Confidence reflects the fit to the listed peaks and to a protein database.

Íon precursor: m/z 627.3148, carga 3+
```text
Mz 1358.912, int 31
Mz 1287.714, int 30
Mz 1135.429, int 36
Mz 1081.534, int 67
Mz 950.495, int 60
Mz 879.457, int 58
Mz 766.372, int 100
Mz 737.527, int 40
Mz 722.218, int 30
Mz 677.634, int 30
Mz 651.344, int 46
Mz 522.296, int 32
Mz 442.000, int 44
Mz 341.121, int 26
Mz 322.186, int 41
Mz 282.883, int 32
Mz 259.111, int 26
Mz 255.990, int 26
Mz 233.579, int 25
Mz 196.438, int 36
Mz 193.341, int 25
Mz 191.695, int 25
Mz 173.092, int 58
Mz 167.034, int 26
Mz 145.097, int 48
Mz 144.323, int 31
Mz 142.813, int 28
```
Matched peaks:
- 651.344: y5+
- 766.372: y6+
- 879.457: y7+
- 950.495: y8+
Peptide matches:
* EIVTDKEDALDFKNDK (confidence 90%)
Calculated mass: 1878.9211 Da
Precursor mass error: +0.8 ppm
Cleavages seen: 4 of 15
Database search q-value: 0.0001
From protein: Cyclin dependent kinase 13 (cdk13, A0A671WGR5)
Location: 711-726
Species: Sparus aurata
Precursor neutral mass: 1878.923 Da

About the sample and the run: Sample from Sparus aurata. Conditions of this sample: material: skin mucus; treatment: hypoxia. The enzyme used for digestion was trypsin. Note that the instrument was Q Exactive.